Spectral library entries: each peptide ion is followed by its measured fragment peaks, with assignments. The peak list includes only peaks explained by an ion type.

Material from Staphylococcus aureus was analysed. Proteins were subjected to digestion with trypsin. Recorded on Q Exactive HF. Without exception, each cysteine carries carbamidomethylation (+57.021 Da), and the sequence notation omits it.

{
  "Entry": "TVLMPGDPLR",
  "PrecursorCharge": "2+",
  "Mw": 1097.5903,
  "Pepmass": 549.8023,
  "MZ": [86.097,104.053,112.087,155.082,157.108,158.092,173.129,175.119,183.113,183.149,185.165,201.124,211.144,213.160,217.137,245.132,270.109,271.176,288.203,296.197,314.207,327.682,367.161,367.246,368.229,385.256,480.245,483.257,500.281,557.304,637.330,654.357,785.398,898.482],
  "intensity": [36,4,2,2,1,5,100,36,2,4,2,91,6,2,9,2,7,3,1,2,25,15,2,3,10,99,2,1,2,8,6,54,10,14],
  "assignment": ["immonium L/I","immonium M","immonium R-NH3","int. PG","y1-H2O","y1-NH3","a2","y1","b2-H2O","int. PL-CO","int. VL-CO","b2","int. PL","int. VL","int. LM-CO","int. LM","int. PGD","y2-NH3","y2","b3-H2O","b3","y6++","int. PGDP","y3-H2O","y3-NH3","y3","int. PGDPL","y4-NH3","y4","y5","y6-NH3","y6","y7","y8"]
}
Assignment confidence: 99%

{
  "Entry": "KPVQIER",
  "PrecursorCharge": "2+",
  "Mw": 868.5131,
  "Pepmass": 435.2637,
  "MZ": [70.066,72.081,84.045,84.081,86.097,101.071,101.108,102.055,112.087,158.093,175.119,208.145,209.129,226.155,287.135,304.161,307.213,325.187,400.219,417.246,426.260,426.751,438.271,527.294,528.276,545.304,644.373,724.401,741.426],
  "intensity": [24,4,2,100,7,3,8,1,2,3,21,2,3,3,2,1,4,8,1,5,2,2,1,2,3,17,13,1,21],
  "assignment": ["immonium P","immonium V","immonium E-H2O","immonium K-NH3","immonium L/I","immonium Q","a1","immonium E","immonium R-NH3","y1-NH3","y1","b2-H2O","b2-NH3","b2","y2-NH3","y2","b3-H2O","int. PVQ","y3-NH3","y3","parent-H2O++","parent-NH3++","int. PVQI","y4-H2O","y4-NH3","y4","y5","y6-NH3","y6"]
}
Assignment confidence: 99%

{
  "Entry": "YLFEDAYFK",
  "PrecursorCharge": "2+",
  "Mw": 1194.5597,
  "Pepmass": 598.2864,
  "MZ": [84.045,84.081,86.097,120.081,129.102,130.086,136.076,147.113,235.108,249.124,249.160,276.171,277.118,277.155,294.181,316.114,350.134,392.145,457.244,463.183,528.282,643.309,772.352,919.420],
  "intensity": [4,9,32,61,13,8,100,14,2,9,34,2,6,6,14,5,4,12,5,6,5,5,4,5],
  "assignment": ["immonium E-H2O","immonium K-NH3","immonium L/I","immonium F","y1-H2O","y1-NH3","immonium Y","y1","int. AY","int. FE-CO","a2","y2-H2O","int. FE","b2","y2","int. EDA","int. DAY","int. FED","y3","int. FEDA","y4","y5","y6","y7"]
}
Assignment confidence: 99%

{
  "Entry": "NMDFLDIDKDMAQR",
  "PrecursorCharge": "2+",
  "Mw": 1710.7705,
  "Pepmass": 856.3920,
  "MZ": [120.081,175.119,201.124,218.096,229.064,229.118,235.108,246.091,247.075,263.103,303.178,344.091,361.117,374.215,376.187,394.143,480.191,491.213,505.255,508.187,546.262,620.282,748.377,863.404,976.488,1074.495,1091.515,1204.599,1351.668,1466.694],
  "intensity": [51,45,11,44,34,10,27,100,12,25,8,20,89,13,17,11,8,10,91,12,10,32,81,58,56,10,79,39,20,17],
  "assignment": ["immonium F","y1","int. LD-CO","a2","b2-NH3","int. LD","int. DF-CO","b2","int. MD","int. DF","y2","b3-NH3","b3","y3","int. DFL","int. MDF","a4","int. DFLD","y4","b4","y9++","y5","y6","y7","y8","b9-H2O","y9","y10","y11","y12"]
}
Assignment confidence: 99%

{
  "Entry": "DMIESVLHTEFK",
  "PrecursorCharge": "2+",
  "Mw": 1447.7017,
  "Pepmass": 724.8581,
  "MZ": [110.072,120.081,129.102,130.086,147.113,219.080,247.075,294.181,298.140,316.150,360.158,368.156,437.250,515.224,524.271,643.320,661.330,667.340,774.414,960.515,1071.546,1089.558],
  "intensity": [42,12,21,18,28,100,86,25,10,8,12,10,9,8,26,14,28,11,19,19,10,17],
  "assignment": ["immonium H","immonium F","y1-H2O","y1-NH3","y1","a2","b2","y2","int. ESV-H2O","int. ESV","b3","int. HTE","int. SVLH","int. HTEF","y4","y5-H2O","y5","y11++","y6","y8","y9-H2O","y9"]
}
Assignment confidence: 99%